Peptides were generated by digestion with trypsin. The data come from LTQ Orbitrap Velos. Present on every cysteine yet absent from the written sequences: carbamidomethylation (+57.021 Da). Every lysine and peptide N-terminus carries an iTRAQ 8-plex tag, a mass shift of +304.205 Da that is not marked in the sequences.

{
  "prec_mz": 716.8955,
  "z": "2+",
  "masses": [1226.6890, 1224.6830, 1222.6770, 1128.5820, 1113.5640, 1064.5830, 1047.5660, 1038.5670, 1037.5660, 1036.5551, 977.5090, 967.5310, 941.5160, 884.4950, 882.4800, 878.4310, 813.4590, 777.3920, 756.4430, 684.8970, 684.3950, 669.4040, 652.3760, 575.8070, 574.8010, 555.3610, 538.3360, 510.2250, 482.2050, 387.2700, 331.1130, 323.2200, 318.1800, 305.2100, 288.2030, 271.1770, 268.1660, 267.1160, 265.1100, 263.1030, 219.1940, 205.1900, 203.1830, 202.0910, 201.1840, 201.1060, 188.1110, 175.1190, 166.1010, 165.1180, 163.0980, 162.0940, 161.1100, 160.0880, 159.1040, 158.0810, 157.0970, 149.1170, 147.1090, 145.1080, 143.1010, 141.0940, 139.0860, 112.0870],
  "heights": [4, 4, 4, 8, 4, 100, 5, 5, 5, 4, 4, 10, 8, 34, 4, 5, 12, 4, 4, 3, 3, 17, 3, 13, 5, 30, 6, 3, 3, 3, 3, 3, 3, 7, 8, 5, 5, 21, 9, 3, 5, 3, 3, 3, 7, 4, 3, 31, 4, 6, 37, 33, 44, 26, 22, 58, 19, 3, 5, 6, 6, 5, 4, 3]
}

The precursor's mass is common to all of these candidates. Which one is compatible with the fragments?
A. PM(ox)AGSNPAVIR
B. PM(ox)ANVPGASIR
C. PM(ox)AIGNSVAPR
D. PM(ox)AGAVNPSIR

Answer: A (PM(ox)AGSNPAVIR). Totals of matched b and y ions: 9 for A, 4 for B, 3 for C and 5 for D.

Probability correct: 95%
Annotated peaks:
y1 175.1190
y2 288.2030
y3 387.2700
y5 555.3610
y6 669.4040
y7 756.4430
y8 813.4590
y9 884.4950
b6 878.4310
y2-NH3 271.1770
y5-NH3 538.3360
y6-NH3 652.3760
y10-CH4SO 967.5310
precursor-CH4SO²⁺ 684.8970
int PAV 268.1660
immonium R-NH3 112.0870
whole tag 305.2100